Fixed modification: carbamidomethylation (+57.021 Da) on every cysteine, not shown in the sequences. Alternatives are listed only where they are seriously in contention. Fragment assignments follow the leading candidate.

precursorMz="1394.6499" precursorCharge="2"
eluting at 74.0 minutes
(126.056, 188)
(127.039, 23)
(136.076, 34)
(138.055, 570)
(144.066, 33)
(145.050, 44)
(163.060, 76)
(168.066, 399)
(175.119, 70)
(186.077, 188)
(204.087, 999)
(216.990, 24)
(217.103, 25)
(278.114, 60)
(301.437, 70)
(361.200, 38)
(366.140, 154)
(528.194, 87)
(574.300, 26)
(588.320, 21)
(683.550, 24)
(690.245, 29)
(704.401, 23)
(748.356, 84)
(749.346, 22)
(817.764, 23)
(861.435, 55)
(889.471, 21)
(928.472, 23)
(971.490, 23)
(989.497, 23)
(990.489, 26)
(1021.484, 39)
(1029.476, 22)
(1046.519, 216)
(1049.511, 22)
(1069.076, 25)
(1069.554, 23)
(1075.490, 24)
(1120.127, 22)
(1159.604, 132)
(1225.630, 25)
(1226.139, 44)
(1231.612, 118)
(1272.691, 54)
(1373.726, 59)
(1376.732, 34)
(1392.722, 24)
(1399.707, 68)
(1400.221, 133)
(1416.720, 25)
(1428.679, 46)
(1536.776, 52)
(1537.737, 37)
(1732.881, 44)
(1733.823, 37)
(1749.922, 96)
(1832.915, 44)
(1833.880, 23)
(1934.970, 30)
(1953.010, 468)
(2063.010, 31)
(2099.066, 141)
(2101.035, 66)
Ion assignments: 175.119: y1 +R, 361.200: y2 +W, 588.320: y4 +NL, 748.356: y5 +C, 861.435: y6 +I, 989.497: y7 +Q, 1046.519: y8 +G, 1159.604: y9 +L, 1272.691: y10 +L, 1373.726: y11 +T, 1536.776: y12 +Y, 704.401: b6, 889.471: b8 +GQ, 1029.476: y8-17, 138.055: ox HexNAc fragment, 144.066: ox HexNAc fragment, 168.066: ox HexNAc-2H2O, 186.077: ox HexNAc-H2O, 204.087: ox HexNAc, 366.140: ox HexHexNAc, 528.194: ox Hex2HexNAc, 1749.922: Y0, 1953.010: Y1, 2099.066: Y1+Fuc, 278.114: int(NY), 136.076: Y immonium
First choice: VN(+1038.38)YTLLGQICNLWR, 0.90
Modifications: an N-glycan of composition HexNAc2Hex3Fuc1 on N2
Error: +2.5 ppm
Backbone bonds with an ion: 11 of 13

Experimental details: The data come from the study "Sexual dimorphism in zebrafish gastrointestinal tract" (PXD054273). The sample was prepared from Danio rerio. Sample conditions: material: gastrointestinal tract. The proteins underwent trypsin digestion. Instrument and fragmentation method: Q Exactive HF, HCD.